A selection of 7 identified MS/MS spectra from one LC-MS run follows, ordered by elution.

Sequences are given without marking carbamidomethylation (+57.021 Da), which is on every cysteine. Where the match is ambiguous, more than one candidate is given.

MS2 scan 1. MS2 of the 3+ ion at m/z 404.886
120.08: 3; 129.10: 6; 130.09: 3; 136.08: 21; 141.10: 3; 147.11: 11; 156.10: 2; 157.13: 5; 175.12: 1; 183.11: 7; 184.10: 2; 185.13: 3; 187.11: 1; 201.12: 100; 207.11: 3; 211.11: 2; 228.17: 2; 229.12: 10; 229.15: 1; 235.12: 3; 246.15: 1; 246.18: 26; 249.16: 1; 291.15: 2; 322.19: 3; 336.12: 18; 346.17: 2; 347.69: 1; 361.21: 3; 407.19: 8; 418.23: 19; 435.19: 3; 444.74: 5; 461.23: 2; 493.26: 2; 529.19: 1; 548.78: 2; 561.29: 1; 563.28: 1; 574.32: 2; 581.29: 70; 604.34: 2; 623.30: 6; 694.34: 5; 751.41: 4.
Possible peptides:
- VQPHFQTSLR 90%
Mods: none
Bonds covered: 5 of 9
Organism: Aspergillus oryzae
Labelled peaks:
120.08: 3 (imm F); 129.10: 6 (none); 130.09: 3 (none); 136.08: 21 (none); 141.10: 3 (none); 147.11: 11 (none); 156.10: 2 (none); 157.13: 5 (none); 175.12: 1 (y1); 183.11: 7 (none); 184.10: 2 (none); 185.13: 3 (none); 187.11: 1 (none); 201.12: 100 (none); 207.11: 3 (none); 211.11: 2 (b2-NH3); 228.17: 2 (none); 229.12: 10 (none); 229.15: 1 (none); 235.12: 3 (none); 246.15: 1 (none); 246.18: 26 (none); 249.16: 1 (none); 291.15: 2 (none); 322.19: 3 (none); 336.12: 18 (none); 346.17: 2 (none); 347.69: 1 (none); 361.21: 3 (none); 407.19: 8 (none); 418.23: 19 (none); 435.19: 3 (none); 444.74: 5 (y7++); 461.23: 2 (none); 493.26: 2 (y8++); 529.19: 1 (none); 548.78: 2 (y9-NH3++); 561.29: 1 (none); 563.28: 1 (none); 574.32: 2 (none); 581.29: 70 (none); 604.34: 2 (y5); 623.30: 6 (none); 694.34: 5 (none); 751.41: 4 (y6).

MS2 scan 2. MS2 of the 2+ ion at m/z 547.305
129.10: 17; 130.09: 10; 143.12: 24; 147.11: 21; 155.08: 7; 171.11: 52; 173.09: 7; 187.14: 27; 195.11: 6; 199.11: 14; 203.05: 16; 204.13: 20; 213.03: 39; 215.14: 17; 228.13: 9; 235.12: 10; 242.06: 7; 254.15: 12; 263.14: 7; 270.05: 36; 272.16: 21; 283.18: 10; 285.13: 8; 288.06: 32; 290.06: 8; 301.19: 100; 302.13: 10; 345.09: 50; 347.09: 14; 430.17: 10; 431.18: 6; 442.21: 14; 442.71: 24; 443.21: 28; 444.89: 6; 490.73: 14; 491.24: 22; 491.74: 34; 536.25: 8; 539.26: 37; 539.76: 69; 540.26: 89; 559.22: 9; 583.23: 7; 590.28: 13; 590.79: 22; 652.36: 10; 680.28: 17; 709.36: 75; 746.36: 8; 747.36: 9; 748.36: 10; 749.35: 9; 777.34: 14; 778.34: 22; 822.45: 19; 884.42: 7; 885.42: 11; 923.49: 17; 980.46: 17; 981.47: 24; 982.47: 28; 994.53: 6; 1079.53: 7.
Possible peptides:
- VATIGSATFAR 90%
Mods: none
Bonds covered: 4 of 10
Organism: Aspergillus oryzae
Labelled peaks:
129.10: 17 (none); 130.09: 10 (none); 143.12: 24 (a2); 147.11: 21 (none); 155.08: 7 (none); 171.11: 52 (b2); 173.09: 7 (none); 187.14: 27 (none); 195.11: 6 (none); 199.11: 14 (none); 203.05: 16 (none); 204.13: 20 (none); 213.03: 39 (none); 215.14: 17 (none); 228.13: 9 (none); 235.12: 10 (none); 242.06: 7 (none); 254.15: 12 (b3-H2O); 263.14: 7 (none); 270.05: 36 (none); 272.16: 21 (b3); 283.18: 10 (none); 285.13: 8 (none); 288.06: 32 (none); 290.06: 8 (none); 301.19: 100 (none); 302.13: 10 (none); 345.09: 50 (none); 347.09: 14 (none); 430.17: 10 (none); 431.18: 6 (none); 442.21: 14 (none); 442.71: 24 (none); 443.21: 28 (none); 444.89: 6 (none); 490.73: 14 (none); 491.24: 22 (none); 491.74: 34 (none); 536.25: 8 (none); 539.26: 37 (none); 539.76: 69 (none); 540.26: 89 (none); 559.22: 9 (none); 583.23: 7 (none); 590.28: 13 (none); 590.79: 22 (none); 652.36: 10 (none); 680.28: 17 (none); 709.36: 75 (y7); 746.36: 8 (none); 747.36: 9 (none); 748.36: 10 (none); 749.35: 9 (none); 777.34: 14 (none); 778.34: 22 (none); 822.45: 19 (y8); 884.42: 7 (none); 885.42: 11 (none); 923.49: 17 (y9); 980.46: 17 (none); 981.47: 24 (none); 982.47: 28 (none); 994.53: 6 (y10); 1079.53: 7 (none).

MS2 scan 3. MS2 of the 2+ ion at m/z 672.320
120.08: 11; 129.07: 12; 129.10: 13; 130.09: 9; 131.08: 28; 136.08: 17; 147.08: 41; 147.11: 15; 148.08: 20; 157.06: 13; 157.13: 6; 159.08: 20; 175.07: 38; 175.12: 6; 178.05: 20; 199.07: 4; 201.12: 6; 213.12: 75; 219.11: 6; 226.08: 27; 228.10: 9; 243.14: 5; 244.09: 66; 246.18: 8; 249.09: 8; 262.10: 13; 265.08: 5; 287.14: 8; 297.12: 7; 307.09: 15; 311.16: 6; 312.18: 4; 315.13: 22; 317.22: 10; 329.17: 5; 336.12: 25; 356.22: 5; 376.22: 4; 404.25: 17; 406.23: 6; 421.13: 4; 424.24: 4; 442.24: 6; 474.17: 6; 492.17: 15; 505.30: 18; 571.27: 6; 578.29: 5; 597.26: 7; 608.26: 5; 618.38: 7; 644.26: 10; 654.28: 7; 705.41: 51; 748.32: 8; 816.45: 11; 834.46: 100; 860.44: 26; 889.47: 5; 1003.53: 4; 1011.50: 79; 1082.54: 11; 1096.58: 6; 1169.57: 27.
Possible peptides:
- SSSANTDVNRHR 90%
Mods: none
Bonds covered: 5 of 11
Organism: Aspergillus oryzae
Labelled peaks:
120.08: 11 (none); 129.07: 12 (none); 129.10: 13 (none); 130.09: 9 (none); 131.08: 28 (none); 136.08: 17 (none); 147.08: 41 (a2); 147.11: 15 (none); 148.08: 20 (none); 157.06: 13 (b2-H2O); 157.13: 6 (none); 159.08: 20 (none); 175.07: 38 (b2); 175.12: 6 (y1); 178.05: 20 (none); 199.07: 4 (none); 201.12: 6 (none); 213.12: 75 (none); 219.11: 6 (none); 226.08: 27 (none); 228.10: 9 (none); 243.14: 5 (none); 244.09: 66 (b3-H2O); 246.18: 8 (none); 249.09: 8 (none); 262.10: 13 (b3); 265.08: 5 (none); 287.14: 8 (int ANT); 297.12: 7 (none); 307.09: 15 (none); 311.16: 6 (none); 312.18: 4 (y2); 315.13: 22 (b4-H2O); 317.22: 10 (none); 329.17: 5 (none); 336.12: 25 (none); 356.22: 5 (none); 376.22: 4 (none); 404.25: 17 (none); 406.23: 6 (none); 421.13: 4 (none); 424.24: 4 (none); 442.24: 6 (none); 474.17: 6 (none); 492.17: 15 (none); 505.30: 18 (none); 571.27: 6 (none); 578.29: 5 (none); 597.26: 7 (none); 608.26: 5 (none); 618.38: 7 (none); 644.26: 10 (none); 654.28: 7 (none); 705.41: 51 (none); 748.32: 8 (none); 816.45: 11 (none); 834.46: 100 (none); 860.44: 26 (none); 889.47: 5 (none); 1003.53: 4 (none); 1011.50: 79 (y8); 1082.54: 11 (y9); 1096.58: 6 (none); 1169.57: 27 (y10).

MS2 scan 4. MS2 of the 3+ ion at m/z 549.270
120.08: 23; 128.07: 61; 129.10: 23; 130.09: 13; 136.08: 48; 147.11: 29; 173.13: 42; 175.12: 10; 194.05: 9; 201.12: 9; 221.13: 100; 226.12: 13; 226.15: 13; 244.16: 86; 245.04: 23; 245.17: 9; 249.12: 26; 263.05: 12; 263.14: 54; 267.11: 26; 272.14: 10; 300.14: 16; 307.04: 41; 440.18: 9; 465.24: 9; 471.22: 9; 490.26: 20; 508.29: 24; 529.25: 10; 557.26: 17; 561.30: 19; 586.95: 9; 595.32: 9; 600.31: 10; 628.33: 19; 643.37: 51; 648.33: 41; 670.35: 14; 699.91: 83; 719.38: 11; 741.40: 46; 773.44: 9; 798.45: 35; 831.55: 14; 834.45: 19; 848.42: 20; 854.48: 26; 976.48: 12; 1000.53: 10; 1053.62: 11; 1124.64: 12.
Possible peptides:
- EAEQVIQEASASIDR 90%
Mods: none
Bonds covered: 8 of 14
Organism: Aspergillus oryzae
Labelled peaks:
120.08: 23 (none); 128.07: 61 (none); 129.10: 23 (none); 130.09: 13 (none); 136.08: 48 (none); 147.11: 29 (none); 173.13: 42 (none); 175.12: 10 (y1); 194.05: 9 (none); 201.12: 9 (none); 221.13: 100 (none); 226.12: 13 (none); 226.15: 13 (none); 244.16: 86 (none); 245.04: 23 (none); 245.17: 9 (none); 249.12: 26 (none); 263.05: 12 (none); 263.14: 54 (none); 267.11: 26 (none); 272.14: 10 (y2-H2O); 300.14: 16 (none); 307.04: 41 (none); 440.18: 9 (b4-H2O); 465.24: 9 (none); 471.22: 9 (none); 490.26: 20 (y4); 508.29: 24 (none); 529.25: 10 (none); 557.26: 17 (b5); 561.30: 19 (y5); 586.95: 9 (none); 595.32: 9 (none); 600.31: 10 (none); 628.33: 19 (none); 643.37: 51 (none); 648.33: 41 (y6); 670.35: 14 (b6); 699.91: 83 (none); 719.38: 11 (y7); 741.40: 46 (none); 773.44: 9 (none); 798.45: 35 (none); 831.55: 14 (none); 834.45: 19 (none); 848.42: 20 (y8); 854.48: 26 (none); 976.48: 12 (y9); 1000.53: 10 (none); 1053.62: 11 (none); 1124.64: 12 (none).

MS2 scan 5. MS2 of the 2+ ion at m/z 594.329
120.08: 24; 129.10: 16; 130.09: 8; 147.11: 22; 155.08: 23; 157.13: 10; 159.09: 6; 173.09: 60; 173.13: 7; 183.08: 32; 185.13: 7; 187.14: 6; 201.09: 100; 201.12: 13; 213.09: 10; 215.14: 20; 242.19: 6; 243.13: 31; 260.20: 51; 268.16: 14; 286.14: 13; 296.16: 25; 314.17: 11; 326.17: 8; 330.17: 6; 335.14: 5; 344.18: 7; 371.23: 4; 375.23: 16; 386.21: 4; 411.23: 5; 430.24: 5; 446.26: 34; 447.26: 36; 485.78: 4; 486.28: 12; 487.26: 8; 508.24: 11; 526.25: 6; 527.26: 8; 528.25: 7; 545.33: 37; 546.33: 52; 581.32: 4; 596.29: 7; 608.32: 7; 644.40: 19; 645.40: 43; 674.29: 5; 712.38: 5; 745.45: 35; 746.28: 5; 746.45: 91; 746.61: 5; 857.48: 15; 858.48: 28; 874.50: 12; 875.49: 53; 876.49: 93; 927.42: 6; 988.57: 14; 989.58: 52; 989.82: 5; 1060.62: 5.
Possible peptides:
- EALETVVADLK 99%
Mods: none
Bonds covered: 9 of 10
Organism: Aspergillus oryzae
Labelled peaks:
120.08: 24 (none); 129.10: 16 (y1-H2O); 130.09: 8 (y1-NH3); 147.11: 22 (y1); 155.08: 23 (none); 157.13: 10 (none); 159.09: 6 (none); 173.09: 60 (a2); 173.13: 7 (none); 183.08: 32 (b2-H2O); 185.13: 7 (none); 187.14: 6 (none); 201.09: 100 (b2); 201.12: 13 (none); 213.09: 10 (none); 215.14: 20 (none); 242.19: 6 (y2-H2O); 243.13: 31 (none); 260.20: 51 (y2); 268.16: 14 (none); 286.14: 13 (int VAD); 296.16: 25 (b3-H2O); 314.17: 11 (b3); 326.17: 8 (int LET-H2O); 330.17: 6 (int ETV); 335.14: 5 (none); 344.18: 7 (int LET); 371.23: 4 (int TVVA); 375.23: 16 (y3); 386.21: 4 (none); 411.23: 5 (none); 430.24: 5 (none); 446.26: 34 (y4); 447.26: 36 (none); 485.78: 4 (y9-NH3++); 486.28: 12 (none); 487.26: 8 (none); 508.24: 11 (none); 526.25: 6 (b5-H2O); 527.26: 8 (none); 528.25: 7 (none); 545.33: 37 (y5); 546.33: 52 (none); 581.32: 4 (none); 596.29: 7 (none); 608.32: 7 (none); 644.40: 19 (y6); 645.40: 43 (none); 674.29: 5 (none); 712.38: 5 (none); 745.45: 35 (y7); 746.28: 5 (none); 746.45: 91 (none); 746.61: 5 (none); 857.48: 15 (y8-NH3); 858.48: 28 (none); 874.50: 12 (y8); 875.49: 53 (none); 876.49: 93 (none); 927.42: 6 (none); 988.57: 14 (none); 989.58: 52 (none); 989.82: 5 (none); 1060.62: 5 (none).

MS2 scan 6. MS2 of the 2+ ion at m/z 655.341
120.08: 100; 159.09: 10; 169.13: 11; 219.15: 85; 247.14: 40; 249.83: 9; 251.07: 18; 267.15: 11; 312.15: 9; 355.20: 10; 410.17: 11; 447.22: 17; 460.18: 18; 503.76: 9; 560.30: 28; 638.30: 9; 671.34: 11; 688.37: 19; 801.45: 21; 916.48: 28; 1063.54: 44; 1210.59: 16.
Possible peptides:
- VFFDIQIGNEK 99%
Mods: none
Bonds covered: 6 of 10
Organism: Aspergillus oryzae
Labelled peaks:
120.08: 100 (imm F); 159.09: 10 (none); 169.13: 11 (none); 219.15: 85 (a2); 247.14: 40 (b2); 249.83: 9 (none); 251.07: 18 (none); 267.15: 11 (none); 312.15: 9 (none); 355.20: 10 (none); 410.17: 11 (int FFD); 447.22: 17 (y4); 460.18: 18 (none); 503.76: 9 (none); 560.30: 28 (y5); 638.30: 9 (none); 671.34: 11 (y6-NH3); 688.37: 19 (y6); 801.45: 21 (y7); 916.48: 28 (y8); 1063.54: 44 (y9); 1210.59: 16 (none).

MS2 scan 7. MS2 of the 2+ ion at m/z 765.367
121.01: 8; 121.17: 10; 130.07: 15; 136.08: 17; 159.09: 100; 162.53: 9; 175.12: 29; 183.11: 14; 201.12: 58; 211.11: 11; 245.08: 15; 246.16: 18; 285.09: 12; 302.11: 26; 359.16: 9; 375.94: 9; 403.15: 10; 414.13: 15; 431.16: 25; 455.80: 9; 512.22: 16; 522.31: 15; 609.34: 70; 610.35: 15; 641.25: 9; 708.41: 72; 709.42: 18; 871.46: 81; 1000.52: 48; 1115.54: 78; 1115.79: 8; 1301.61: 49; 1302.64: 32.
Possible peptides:
- EVWDEYVSYIAR 99%
Mods: none
Bonds covered: 9 of 11
Organism: Aspergillus oryzae
Labelled peaks:
121.01: 8 (none); 121.17: 10 (none); 130.07: 15 (none); 136.08: 17 (imm Y); 159.09: 100 (imm W); 162.53: 9 (none); 175.12: 29 (y1); 183.11: 14 (none); 201.12: 58 (a2); 211.11: 11 (b2-H2O); 245.08: 15 (int DE); 246.16: 18 (y2); 285.09: 12 (none); 302.11: 26 (int WD); 359.16: 9 (none); 375.94: 9 (none); 403.15: 10 (none); 414.13: 15 (none); 431.16: 25 (int WDE); 455.80: 9 (none); 512.22: 16 (b4-H2O); 522.31: 15 (y4); 609.34: 70 (y5); 610.35: 15 (none); 641.25: 9 (b5-H2O); 708.41: 72 (y6); 709.42: 18 (none); 871.46: 81 (y7); 1000.52: 48 (y8); 1115.54: 78 (y9); 1115.79: 8 (none); 1301.61: 49 (y10); 1302.64: 32 (none).

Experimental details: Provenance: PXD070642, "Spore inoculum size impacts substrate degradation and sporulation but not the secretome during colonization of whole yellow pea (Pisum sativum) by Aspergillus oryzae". The study covers Lathyrus oleraceus and Aspergillus oryzae RIB40. The study asks how spore inoculum size affects solid-state fermentation of whole yellow pea by Aspergillus oryzae, grown for 7 days. Aqueous extracts of colonized peas from different inoculum sizes were compared by secretome proteomics, alongside enzyme assays, colonization, biomass loss and sporulation. Experimental condition: material: aqueous extract of colonized pea; time: 7 days; medium: whole yellow pea (solid-state fermentation). The protease used was trypsin. Tandem mass spectra were obtained on Orbitrap Exploris 480.